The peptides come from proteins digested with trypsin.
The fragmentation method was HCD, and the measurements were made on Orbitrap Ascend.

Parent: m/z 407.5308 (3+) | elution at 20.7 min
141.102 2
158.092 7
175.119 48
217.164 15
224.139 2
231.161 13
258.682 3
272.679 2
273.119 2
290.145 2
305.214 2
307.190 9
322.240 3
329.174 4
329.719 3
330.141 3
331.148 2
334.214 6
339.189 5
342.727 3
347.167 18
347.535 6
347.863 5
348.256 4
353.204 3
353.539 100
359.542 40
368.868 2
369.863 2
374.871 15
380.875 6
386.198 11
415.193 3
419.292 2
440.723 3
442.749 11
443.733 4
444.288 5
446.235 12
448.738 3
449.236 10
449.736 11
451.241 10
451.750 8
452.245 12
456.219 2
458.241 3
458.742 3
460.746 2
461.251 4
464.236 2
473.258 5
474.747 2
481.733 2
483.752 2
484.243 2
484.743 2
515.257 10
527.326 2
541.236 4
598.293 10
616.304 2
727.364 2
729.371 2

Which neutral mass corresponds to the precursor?
1219.571 Da, which is the difference m/z − 1.00728 multiplied by 3.

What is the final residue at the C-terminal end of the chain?
Arginine, R.

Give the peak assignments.
175.119  y1
347.167  y3
374.871  precursor-H3PO4+++
231.161  b1++
446.235  y4
386.198  precursor-CH4SO+++
515.257  y5-H3PO4
158.092  y1-NH3
339.189  b3-H3PO4++
330.141  y3-NH3
474.747  b6-H3PO4++
290.145  y2
273.119  y2-NH3
305.214  intact tag

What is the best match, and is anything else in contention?
[TMTpro]-RM[Oxidation]S[Phospho]VGDR 0.99

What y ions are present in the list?
y1, y2, y3 and y4.

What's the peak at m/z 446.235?
m/z 446.235 is due to y4, that is, the last 4 residues (VGDR), charge 1+.

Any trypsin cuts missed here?
Missed after R1; count 1.